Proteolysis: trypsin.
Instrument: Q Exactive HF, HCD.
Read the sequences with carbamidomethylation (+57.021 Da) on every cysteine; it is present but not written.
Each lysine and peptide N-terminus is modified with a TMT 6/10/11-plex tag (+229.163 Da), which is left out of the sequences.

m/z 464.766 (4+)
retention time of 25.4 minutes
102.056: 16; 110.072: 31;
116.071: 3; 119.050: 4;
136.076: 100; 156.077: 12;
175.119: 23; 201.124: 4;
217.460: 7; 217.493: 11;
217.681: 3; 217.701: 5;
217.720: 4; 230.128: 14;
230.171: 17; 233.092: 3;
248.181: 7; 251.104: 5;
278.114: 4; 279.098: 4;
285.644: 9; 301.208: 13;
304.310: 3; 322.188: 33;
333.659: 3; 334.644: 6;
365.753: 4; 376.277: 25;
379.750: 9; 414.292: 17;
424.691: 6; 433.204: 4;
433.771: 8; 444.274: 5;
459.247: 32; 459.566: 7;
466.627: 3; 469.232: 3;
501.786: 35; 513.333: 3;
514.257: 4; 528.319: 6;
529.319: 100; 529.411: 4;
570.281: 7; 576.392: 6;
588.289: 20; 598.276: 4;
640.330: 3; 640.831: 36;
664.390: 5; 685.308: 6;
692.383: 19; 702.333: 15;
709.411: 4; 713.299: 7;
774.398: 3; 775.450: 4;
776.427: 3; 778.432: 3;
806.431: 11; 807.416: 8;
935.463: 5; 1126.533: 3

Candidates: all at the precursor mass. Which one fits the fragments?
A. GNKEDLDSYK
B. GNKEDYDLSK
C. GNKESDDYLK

B = GNKEDYDLSK.

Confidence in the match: highly likely
Explained peaks:
- Y immonium, 136.08
- b7^2, 640.83
- b5^2, 501.79
- y1, 376.28
- cleaved tag, 230.17
- E immonium, 102.06
- b3^2, 379.75
- y3, 576.39
- b4^2, 444.27
- y9-H2O^2, 776.43